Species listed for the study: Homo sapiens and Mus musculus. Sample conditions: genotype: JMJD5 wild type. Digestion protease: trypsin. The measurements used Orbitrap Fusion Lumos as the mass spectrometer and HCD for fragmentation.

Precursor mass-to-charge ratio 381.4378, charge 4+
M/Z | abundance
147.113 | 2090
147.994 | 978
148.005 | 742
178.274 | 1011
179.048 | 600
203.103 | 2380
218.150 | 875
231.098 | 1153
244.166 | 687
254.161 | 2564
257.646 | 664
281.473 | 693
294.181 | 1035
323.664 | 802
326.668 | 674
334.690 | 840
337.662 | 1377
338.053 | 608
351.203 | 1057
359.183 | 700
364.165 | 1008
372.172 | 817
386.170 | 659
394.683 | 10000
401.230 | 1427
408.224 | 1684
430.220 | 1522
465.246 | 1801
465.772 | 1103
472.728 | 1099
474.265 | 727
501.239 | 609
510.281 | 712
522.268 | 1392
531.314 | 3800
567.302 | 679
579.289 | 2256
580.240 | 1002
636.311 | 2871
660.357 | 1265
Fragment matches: 147.113 is y1 | 294.181 is y2 | 351.203 is y3 | 408.224 is y4 | 465.246 is y5 | 522.268 is y6 | 579.289 is y7 | 636.311 is y8 | 257.646 is b4 2+ | 337.662 is b5 2+ | 394.683 is b6 2+ | 472.728 is b8 2+ | 501.239 is b9 2+ | 386.170 is b6-NH3 2+
Best hit: RRNSC(cam)NVGGGGGGFK - very high, 99%
Modifications: carbamidomethylation on C5; Calculated monoisotopic mass: 1521.7219 Da; Mass error: +0.1 ppm; Intensity explained: 49%; Bonds covered: 11 of 14; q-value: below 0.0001; Protein: 7SK snRNA methylphosphate capping enzyme (MEPCE, Q7L2J0); Location: 149-163; Species: Homo sapiens; Observed mass: 1521.722 Da